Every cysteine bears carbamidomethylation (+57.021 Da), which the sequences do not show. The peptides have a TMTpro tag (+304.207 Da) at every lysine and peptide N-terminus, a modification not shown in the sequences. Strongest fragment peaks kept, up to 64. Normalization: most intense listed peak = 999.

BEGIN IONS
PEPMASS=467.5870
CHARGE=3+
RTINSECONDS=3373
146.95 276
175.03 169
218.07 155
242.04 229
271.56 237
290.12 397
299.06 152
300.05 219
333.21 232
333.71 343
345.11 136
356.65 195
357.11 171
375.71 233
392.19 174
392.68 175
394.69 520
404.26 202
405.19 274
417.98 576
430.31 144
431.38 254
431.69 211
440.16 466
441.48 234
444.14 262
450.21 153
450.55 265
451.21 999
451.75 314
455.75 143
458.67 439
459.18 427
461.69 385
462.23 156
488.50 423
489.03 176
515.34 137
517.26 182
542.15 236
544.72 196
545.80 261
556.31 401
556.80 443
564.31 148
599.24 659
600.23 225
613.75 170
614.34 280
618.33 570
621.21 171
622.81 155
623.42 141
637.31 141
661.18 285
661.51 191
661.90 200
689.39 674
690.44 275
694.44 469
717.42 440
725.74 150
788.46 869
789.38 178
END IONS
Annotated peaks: 175.03 y(1) +R, 290.12 y(2) +D, 405.19 y(3) +D, 542.15 y(4) +H, 271.56 y(4)^2, 599.24 y(5) +G, 300.05 y(5)^2, 356.65 y(6)^2 +L, 392.19 y(7)^2 +A, 618.33 b(3) +LAE, 689.39 b(4) +A, 430.31 b(6)^2 +LG, 556.80 b(8)^2 +HD, 613.75 b(9)^2 +D, 461.69 precursor-H2O^3, 600.23 y(5) isotope, 690.44 b(4) isotope
Putative peptide: LAEALGHDDR
Reliability: very strong, 99%
Modified residues: only the fixed ones
Molecular formula: C53[13C]7H98N16[15N]2O20
Calculated mass: 1399.7380 Da
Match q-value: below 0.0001
Source protein: UDP-glucose 6-dehydrogenase (KY5_3218c, A0A291Q9N8)
Position in protein: 246-255
Protein's organism: Streptomyces formicae
Observed mass: 1399.739 Da

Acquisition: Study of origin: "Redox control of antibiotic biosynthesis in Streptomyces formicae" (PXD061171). Material from Streptomyces formicae was analysed. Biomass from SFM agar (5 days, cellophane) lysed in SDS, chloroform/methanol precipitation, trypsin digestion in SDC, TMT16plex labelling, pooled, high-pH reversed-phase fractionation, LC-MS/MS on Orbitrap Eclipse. Conditions of this sample: material: whole-cell biomass; medium: SFM agar; time: 5 days growth. Proteolysis: trypsin. Fragmentation: CID; instrument: Orbitrap Eclipse. Low-resolution MS/MS; allow 0.5 m/z on fragment masses.